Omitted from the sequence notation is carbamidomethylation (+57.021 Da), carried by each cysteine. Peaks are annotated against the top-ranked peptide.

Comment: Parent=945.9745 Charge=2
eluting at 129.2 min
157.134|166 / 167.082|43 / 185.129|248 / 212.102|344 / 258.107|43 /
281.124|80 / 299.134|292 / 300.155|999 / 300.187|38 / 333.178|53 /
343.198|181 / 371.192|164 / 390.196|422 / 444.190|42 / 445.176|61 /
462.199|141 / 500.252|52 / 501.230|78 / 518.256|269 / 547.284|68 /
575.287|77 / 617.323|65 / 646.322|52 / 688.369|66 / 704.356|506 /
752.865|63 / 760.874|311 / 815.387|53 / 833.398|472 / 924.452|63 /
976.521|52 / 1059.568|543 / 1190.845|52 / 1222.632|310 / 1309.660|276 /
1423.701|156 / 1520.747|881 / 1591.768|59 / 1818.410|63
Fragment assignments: 333.178: y3 +GEK; 390.196: y4 +G; 518.256: y5 +Q; 617.323: y6 +V; 704.356: y7 +S; 833.398: y8 +E; 1059.568: y10 +LL; 1222.632: y11 +Y; 1309.660: y12 +S; 1423.701: y13 +N; 1520.747: y14 +P; 760.874: y14++; 185.129: b2 +LA; 300.155: b3 +D; 371.192: b4 +A; 500.252: y5-H2O; 501.230: y5-NH3; 815.387: y8-H2O; 646.322: y12-H2O++; 157.134: a2; 343.198: a4; 212.102: internal PN; 258.107: internal ADA; 281.124: internal PNS-H2O; 299.134: internal PNS; 462.199: internal PNSY; 688.369: internal PNSYLL
Potential peptides:
* LADAPNSYLLESVQGGEK 99%
Precursor mass error: -1.4 ppm
Bonds covered: 13 of 17
Source protein: Anthranilate synthase component 1 (trpE, P20580)
Protein positions: 37-54
Organism: Pseudomonas aeruginosa
Measured neutral mass: 1889.934 Da

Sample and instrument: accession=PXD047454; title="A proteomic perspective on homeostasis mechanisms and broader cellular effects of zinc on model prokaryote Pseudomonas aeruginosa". Taxon: Pseudomonas aeruginosa PAO1. Experimental condition: material: cells; medium: M9 minimal medium; time: 16 h (mid-log phase). Proteins were proteolysed with trypsin. What were the spectra measured on? Q Exactive.